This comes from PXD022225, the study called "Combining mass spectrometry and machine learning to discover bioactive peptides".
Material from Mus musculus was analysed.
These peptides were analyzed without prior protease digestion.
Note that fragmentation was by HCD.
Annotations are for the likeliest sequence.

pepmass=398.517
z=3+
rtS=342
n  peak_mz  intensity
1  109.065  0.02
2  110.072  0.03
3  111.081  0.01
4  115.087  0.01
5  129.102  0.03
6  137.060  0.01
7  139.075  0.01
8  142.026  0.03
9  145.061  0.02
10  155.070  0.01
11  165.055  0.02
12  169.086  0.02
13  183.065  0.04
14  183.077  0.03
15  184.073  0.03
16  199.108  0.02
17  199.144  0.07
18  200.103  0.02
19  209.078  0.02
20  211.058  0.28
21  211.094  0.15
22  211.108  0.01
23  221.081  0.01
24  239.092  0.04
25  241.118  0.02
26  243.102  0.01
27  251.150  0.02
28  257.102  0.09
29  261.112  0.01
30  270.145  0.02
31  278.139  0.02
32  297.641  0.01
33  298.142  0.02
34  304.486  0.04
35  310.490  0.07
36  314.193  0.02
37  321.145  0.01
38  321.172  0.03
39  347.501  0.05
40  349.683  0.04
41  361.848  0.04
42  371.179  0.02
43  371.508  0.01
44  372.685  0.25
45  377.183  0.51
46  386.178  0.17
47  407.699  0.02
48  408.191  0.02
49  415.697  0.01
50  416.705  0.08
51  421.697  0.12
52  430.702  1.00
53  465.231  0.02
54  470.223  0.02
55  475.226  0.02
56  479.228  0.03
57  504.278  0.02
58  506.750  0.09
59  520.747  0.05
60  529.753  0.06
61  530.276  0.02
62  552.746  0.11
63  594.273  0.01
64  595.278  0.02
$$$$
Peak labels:
| m/z | ion |
|---|---|
| 430.702 | b9(2+) |
| 377.183 | precursor-CH4SO(3+) |
| 386.178 | b4 |
| 421.697 | b9-H2O(2+) |
| 552.746 | b11(2+) |
| 479.228 | b10(2+) |
| 270.145 | y3-CH4SO |
| 470.223 | b10-H2O(2+) |
ID: GGRDSRSGSPM[+15.9949]A
Confidence: 0.90
Alternative assignments: none
PTMs: oxidation on M11
Matched intensity: 48%
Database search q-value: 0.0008
Source protein: Myelin basic protein (Mbp, P04370)
Location: 237-248
Species: Mus musculus
Observed mass: 1192.529 Da
Order taken from the database: G1-D4, S5-S9